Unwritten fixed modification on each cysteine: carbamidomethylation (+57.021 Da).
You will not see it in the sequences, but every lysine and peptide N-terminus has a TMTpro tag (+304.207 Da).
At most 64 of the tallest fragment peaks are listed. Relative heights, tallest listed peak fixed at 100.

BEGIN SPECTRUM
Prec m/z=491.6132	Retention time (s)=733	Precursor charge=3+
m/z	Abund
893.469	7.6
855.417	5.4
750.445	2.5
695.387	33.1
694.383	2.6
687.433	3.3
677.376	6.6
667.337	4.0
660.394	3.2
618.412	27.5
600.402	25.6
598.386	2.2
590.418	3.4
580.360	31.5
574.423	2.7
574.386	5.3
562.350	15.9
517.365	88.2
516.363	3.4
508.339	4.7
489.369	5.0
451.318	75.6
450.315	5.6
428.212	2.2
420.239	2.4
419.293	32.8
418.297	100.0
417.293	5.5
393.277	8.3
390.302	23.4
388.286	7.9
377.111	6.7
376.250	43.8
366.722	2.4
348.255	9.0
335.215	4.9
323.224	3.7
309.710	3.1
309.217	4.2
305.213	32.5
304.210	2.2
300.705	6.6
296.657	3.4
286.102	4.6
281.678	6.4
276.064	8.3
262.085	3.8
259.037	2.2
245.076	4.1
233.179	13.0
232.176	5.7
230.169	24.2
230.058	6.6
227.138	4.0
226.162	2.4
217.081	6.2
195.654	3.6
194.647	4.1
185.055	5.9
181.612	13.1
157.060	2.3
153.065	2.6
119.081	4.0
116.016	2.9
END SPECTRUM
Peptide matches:
* IVTCDEK | 99%
Formula: C51[13C]14H111N11[15N]4O20S
Calculated mass: 1471.8202 Da
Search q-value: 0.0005
Organism: Homo sapiens
Residues the ladder does not order: none
Fragment ions:
b1+ 418.30
b2+ 517.37
y1+ 451.32
y3+ 695.39
cleaved tag 305.21
y2+ 580.36
b3+ 618.41
b3-H2O+ 600.40
a1+ 390.30
y2-H2O+ 562.35
internal-CD 276.06
b5+ 893.47
internal-TCD 377.11
y3-H2O+ 677.38
y2-H2O++ 281.68
internal-DE-CO 217.08
y4+ 855.42
a2+ 489.37
internal-DE 245.08
internal-TC 262.09
a3+ 590.42
y1++ 226.16
y4++ 428.21

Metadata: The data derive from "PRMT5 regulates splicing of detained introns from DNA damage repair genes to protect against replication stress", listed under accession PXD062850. The biological material was derived from Homo sapiens. Conditions of this sample: material: Merkel cell carcinoma cells. Digestion protease: trypsin. The measurements used Orbitrap Eclipse as the mass spectrometer and HCD for fragmentation.